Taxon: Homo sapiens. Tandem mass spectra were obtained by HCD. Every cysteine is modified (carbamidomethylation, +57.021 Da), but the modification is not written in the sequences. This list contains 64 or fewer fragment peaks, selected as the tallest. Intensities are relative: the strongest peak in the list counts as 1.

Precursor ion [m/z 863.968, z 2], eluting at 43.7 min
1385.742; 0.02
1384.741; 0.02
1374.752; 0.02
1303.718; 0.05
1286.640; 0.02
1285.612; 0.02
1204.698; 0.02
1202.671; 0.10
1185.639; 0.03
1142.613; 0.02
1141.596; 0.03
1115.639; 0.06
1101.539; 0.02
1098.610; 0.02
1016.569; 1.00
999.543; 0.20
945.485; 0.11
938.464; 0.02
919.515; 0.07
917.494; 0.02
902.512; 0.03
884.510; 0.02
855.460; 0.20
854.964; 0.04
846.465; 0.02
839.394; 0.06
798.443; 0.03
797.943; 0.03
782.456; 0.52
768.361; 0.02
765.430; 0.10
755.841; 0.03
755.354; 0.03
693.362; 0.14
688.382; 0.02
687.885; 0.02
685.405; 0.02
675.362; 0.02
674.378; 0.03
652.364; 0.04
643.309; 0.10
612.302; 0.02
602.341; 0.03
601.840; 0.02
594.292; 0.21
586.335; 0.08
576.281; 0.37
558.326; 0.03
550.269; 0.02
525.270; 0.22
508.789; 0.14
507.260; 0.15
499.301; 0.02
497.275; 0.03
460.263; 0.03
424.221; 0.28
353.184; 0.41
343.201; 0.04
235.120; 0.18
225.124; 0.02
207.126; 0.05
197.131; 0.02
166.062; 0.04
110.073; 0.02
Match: [Gln->pyro-Glu]-QLQATSVPHPVSRPLN [almost certain]
Molecular formula: C76H123N23O23
Share of listed intensity explained: 85%
Backbone bonds with an ion: 13 of 15
Protein match: Aurora kinase A (AURKA, O14965)
Residues: 78-93
Order not shown by the fragments: Q1-L2, P14-L15
Annotated peaks: 110.07 (Imm-H) | 197.13 (a2) | 207.13 (internal PH-CO) | 225.12 (b2) | 235.12 (internal PH) | 343.20 (y3) | 353.18 (b3) | 424.22 (b4) | 460.26 (y8++) | 497.28 (a5) | 499.30 (y4) | 507.26 (b5-H2O) | 508.79 (y9++) | 525.27 (b5) | 558.33 (y10++) | 586.34 (y5) | 594.29 (b6-H2O) | 601.84 (y11++) | 602.34 (y11++ M+1) | 612.30 (b6) | 652.36 (y12++) | 674.38 (internal PHPVSR) | 685.41 (y6) | 687.89 (y13++) | 688.38 (y13++ M+1) | 693.36 (b7-H2O) | 765.43 (y7-NH3) | 782.46 (y7) | 797.94 (b15++) | 798.44 (b15++ M+1) | 854.96 (p-H2O++) | 855.46 (p-NH3++) | 917.49 (a9) | 919.52 (y8) | 945.49 (b9) | 999.54 (y9-NH3) | 1016.57 (y9) | 1098.61 (y10-NH3) | 1115.64 (y10) | 1141.60 (b11) | 1185.64 (y11-NH3) | 1202.67 (y11) | 1303.72 (y12) | 1374.75 (y13) | 1384.74 (b13) | 1385.74 (b13 M+1)